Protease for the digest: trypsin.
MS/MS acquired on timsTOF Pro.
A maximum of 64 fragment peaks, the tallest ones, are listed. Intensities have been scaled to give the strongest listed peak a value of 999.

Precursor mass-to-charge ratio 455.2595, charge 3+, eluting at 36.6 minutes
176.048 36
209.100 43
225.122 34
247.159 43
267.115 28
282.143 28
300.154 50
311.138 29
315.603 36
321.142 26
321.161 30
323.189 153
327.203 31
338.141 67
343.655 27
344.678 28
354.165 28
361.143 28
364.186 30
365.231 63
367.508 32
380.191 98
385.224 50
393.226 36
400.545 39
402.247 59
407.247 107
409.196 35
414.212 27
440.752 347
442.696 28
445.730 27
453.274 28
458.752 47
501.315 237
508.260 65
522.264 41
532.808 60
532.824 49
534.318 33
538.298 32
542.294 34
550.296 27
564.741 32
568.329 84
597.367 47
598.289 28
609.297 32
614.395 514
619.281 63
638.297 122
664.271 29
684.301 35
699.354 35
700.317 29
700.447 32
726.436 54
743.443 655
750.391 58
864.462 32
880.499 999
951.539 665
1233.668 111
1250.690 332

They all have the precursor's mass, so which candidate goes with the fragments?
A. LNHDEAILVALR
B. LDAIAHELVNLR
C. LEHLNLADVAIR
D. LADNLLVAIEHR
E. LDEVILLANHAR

Option: B; peptide: LDAIAHELVNLR.

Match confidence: confident
What each peak is: b3-H2O at 282.143, b3 at 300.154, LVN internal at 327.203, HEL internal at 380.191, y3-NH3 at 385.224, AIAH internal at 393.226, y3 at 402.247, y7^2 at 440.752, y4 at 501.315, y9^2 at 532.808, y10^2 at 568.329, y5-NH3 at 597.367, y5 at 614.395, y6 at 743.443, b7 at 750.391, y7 at 880.499, y8 at 951.539, y11-NH3 at 1233.668, y11 at 1250.690